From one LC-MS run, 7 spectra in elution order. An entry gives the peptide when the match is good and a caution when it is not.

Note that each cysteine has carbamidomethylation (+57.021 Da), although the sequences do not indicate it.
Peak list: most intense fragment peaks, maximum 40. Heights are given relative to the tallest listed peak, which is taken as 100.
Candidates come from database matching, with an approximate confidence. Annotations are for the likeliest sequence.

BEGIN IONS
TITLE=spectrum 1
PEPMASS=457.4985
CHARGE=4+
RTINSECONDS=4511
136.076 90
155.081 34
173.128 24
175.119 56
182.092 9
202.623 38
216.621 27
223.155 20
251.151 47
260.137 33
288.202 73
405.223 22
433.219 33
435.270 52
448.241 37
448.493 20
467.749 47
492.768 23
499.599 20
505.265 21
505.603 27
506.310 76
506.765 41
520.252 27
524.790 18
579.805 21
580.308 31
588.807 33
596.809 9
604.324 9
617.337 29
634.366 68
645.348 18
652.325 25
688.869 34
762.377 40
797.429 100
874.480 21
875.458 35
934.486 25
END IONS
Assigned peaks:
136.076: imm. Y
175.119: y1
182.092: b2-H2O
216.621: b4-H2O 2+
223.155: int. LH-CO
251.151: int. LH
260.137: b5-H2O 2+
288.202: y2
433.219: b4-NH3
435.270: y3
467.749: y7 2+
505.265: y12 3+
505.603: y12 3+ isotope
506.310: y4
506.765: b9-NH3 2+
520.252: b5-NH3
579.805: y9-H2O 2+
580.308: y9-H2O 2+ isotope
588.807: y9 2+
596.809: b10 2+
617.337: y5-NH3
634.366: y5
645.348: y10 2+
652.325: b11-NH3 2+
688.869: y11 2+
762.377: b7-NH3
797.429: y6
874.480: b8-H2O
875.458: b8-NH3
934.486: y7
Leading candidate: QALHSLELHYQAFLR selected as M+1
Confidence in the match: probable
Could also be: none in contention
PTMs: none
Backbone bonds with an ion: 11 of 14
Order not fixed by the main ion series: Q1-L3, E7-L8

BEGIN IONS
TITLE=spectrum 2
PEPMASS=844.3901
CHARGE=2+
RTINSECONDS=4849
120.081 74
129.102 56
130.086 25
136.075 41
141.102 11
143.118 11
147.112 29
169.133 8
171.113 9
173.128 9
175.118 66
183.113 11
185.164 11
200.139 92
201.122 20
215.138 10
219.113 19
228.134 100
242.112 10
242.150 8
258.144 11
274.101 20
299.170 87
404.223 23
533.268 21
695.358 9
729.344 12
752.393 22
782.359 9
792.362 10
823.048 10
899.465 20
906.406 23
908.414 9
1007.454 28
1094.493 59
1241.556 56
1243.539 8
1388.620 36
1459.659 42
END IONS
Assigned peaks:
120.081: imm. F
175.118: y1
200.139: a2
219.113: int. AF
228.134: b2
299.170: b3
404.223: y4
533.268: y5
792.362: y7
906.406: y8
1007.454: y9
1094.493: y10
1241.556: y11
1388.620: y12
1459.659: y13
Leading candidate: NIAFFSTNCVEGTAR selected as M+1
Confidence in the match: probable
Could also be: none in contention
PTMs: only the fixed ones
Backbone bonds with an ion: 10 of 14
Order not fixed by the main ion series: N1-I2, C9-V10, G12-A14

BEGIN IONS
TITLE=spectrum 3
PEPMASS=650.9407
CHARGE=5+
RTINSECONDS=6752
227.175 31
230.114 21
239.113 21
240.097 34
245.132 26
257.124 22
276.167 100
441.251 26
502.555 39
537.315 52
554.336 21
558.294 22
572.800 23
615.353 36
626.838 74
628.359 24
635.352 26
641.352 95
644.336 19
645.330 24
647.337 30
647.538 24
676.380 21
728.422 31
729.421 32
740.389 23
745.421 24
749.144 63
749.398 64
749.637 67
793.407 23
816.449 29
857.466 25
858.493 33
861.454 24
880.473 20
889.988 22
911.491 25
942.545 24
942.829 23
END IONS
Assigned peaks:
239.113: b2-H2O
240.097: b2-NH3
257.124: b2
276.167: y2
572.800: b12-H2O 2+
647.337: parent-NH3 5+
647.538: parent-NH3 5+ isotope
745.421: y6
880.473: y23 3+
911.491: y15 2+
Leading candidate: QQPADAAARPGVHETLNEIQHQLQLLDTR selected as M+1
Confidence in the match: uncertain
Could also be: none in contention

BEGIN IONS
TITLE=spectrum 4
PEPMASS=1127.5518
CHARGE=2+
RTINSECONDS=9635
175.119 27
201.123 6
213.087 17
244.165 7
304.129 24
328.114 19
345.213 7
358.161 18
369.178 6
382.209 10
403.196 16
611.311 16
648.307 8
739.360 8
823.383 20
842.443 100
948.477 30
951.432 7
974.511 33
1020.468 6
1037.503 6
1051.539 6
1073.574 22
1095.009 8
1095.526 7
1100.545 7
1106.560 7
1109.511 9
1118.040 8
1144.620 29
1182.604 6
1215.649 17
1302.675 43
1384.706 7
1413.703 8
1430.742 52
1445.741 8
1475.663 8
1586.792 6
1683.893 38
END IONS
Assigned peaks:
175.119: y1
213.087: int. DP
328.114: int. DPD
358.161: b3
369.178: int. DPGV
382.209: int. PGVQ
648.307: y5
823.383: b8
842.443: y16 2+
948.477: y18 2+
951.432: b9
974.511: y8
1020.468: b10-H2O
1073.574: y9
1109.511: b11
1118.040: parent-H2O 2+
1144.620: y10
1215.649: y11
1302.675: y12
1413.703: y13-NH3
1430.742: y13
1683.893: y16
Leading candidate: LEDPDPGVQSAAVNVICELAR selected as M+1
Confidence in the match: probable
Could also be: none in contention
PTMs: only the fixed ones
Backbone bonds with an ion: 10 of 20
Order not fixed by the main ion series: L1-D3, P4-D5, P6-V8, N14-I16, C17-A20

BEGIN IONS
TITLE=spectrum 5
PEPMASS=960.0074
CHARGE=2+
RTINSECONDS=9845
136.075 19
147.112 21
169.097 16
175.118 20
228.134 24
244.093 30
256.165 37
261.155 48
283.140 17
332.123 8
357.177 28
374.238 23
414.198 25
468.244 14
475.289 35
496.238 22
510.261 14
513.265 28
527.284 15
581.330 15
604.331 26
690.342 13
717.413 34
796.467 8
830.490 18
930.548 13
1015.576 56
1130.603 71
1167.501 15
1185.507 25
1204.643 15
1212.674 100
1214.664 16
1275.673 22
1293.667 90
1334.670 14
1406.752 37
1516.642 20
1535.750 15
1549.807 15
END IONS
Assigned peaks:
136.075: imm. Y
147.112: y1
228.134: int. LN
244.093: int. NE
261.155: y3
357.177: int. LNE
374.238: y4
414.198: int. GLNE
475.289: y5
496.238: b5-NH3
513.265: b5
604.331: y6
717.413: y7
830.490: y8
1015.576: y10
1130.603: y11
1293.667: y12
1406.752: y13
Leading candidate: VGLNELYN(deam)GQILETIGGK
Confidence in the match: secure
Could also be: none in contention
PTMs: deamidation on N8
Backbone bonds with an ion: 11 of 17
Order not fixed by the main ion series: V1-E5, G9-Q10

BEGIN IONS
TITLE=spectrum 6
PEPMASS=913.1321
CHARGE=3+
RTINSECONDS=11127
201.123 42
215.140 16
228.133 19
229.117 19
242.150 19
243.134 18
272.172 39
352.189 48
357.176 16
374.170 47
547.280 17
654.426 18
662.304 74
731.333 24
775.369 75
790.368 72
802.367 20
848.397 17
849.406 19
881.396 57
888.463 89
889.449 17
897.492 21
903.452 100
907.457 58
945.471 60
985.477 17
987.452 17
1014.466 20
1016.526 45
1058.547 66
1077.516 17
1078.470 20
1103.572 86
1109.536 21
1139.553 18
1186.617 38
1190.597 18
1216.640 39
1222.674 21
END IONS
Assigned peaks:
201.123: int. LS
229.117: int. EV
242.150: int. QL
357.176: int. IQD
547.280: y5
662.304: y6
775.369: b6
790.368: y7
888.463: b7
903.452: y8
907.457: parent-NH3 3+
945.471: b8
1016.526: y9
1058.547: b9
1103.572: y10
1139.553: b20 2+
1186.617: b10
1216.640: y11
Leading candidate: RN(deam)DFQLIGIQDGYLSLLQDSGEVR
Confidence in the match: uncertain
Could also be: RNDFQ(deam)LIGIQDGYLSLLQDSGEVR - uncertain

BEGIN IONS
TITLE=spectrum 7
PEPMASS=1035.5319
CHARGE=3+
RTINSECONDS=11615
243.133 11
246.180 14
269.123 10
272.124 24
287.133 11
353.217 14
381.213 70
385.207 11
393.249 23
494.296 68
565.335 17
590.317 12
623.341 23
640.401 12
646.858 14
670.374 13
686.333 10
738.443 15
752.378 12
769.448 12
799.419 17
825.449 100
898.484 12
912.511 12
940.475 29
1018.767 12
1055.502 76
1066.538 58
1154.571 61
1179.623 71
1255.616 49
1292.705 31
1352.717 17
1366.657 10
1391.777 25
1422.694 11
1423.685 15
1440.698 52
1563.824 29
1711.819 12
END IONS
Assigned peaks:
243.133: int. LE
246.180: y2
269.123: int. GQT-H2O
272.124: int. VGD
287.133: int. GQT
385.207: int. LVGD
393.249: y3
494.296: y4
565.335: y5
825.449: y7
940.475: y8
1055.502: y9
1154.571: y10
1255.616: y11
1366.657: y12-NH3
1422.694: y13-H2O
1440.698: y13
1711.819: y16
Leading candidate: (ac)-NIILEEGKEILVGDVGQTVDDPYATFVK
Confidence in the match: favoured
Could also be: NIILEEGK(ac)EILVGDVGQTVDDPYATFVK - outside chance

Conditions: The biological material was derived from Homo sapiens. Sample conditions: material: colon mucosal biopsy (sigmoid colon); clinical group: healthy; treatment: formalin-fixed paraffin-embedded; time: 30 min at room temperature before stabilization; method: label-free nanoLC-MS/MS, Q Exactive Plus, positive HCD. Proteins were cut into peptides with trypsin. Fragmentation used: HCD.